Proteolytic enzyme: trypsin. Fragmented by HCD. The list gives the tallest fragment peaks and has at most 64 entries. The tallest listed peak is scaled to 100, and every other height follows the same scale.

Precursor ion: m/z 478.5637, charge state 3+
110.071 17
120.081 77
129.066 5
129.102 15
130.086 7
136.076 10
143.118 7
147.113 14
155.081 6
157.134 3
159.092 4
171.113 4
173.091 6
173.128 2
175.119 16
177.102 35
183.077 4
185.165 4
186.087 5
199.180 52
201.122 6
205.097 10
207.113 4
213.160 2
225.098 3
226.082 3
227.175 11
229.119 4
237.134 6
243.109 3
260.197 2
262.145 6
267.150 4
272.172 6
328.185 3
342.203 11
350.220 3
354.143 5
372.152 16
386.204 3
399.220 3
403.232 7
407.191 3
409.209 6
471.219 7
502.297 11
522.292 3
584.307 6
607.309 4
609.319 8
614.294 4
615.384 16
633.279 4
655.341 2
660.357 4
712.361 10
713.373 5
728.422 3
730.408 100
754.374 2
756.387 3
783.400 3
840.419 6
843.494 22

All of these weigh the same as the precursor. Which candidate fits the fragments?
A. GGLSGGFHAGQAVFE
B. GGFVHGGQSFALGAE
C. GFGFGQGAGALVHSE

C

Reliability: secure
Interpreted peaks: 110.071 immonium H, 120.081 immonium F, 177.102 a2, 186.087 int. GAG, 205.097 b2, 243.109 int. GQG, 350.220 int. LVH, 354.143 y3-H2O, 372.152 y3, 471.219 y4, 584.307 y5, 633.279 b7-H2O, 655.341 y6, 712.361 y7, 783.400 y8, 840.419 y9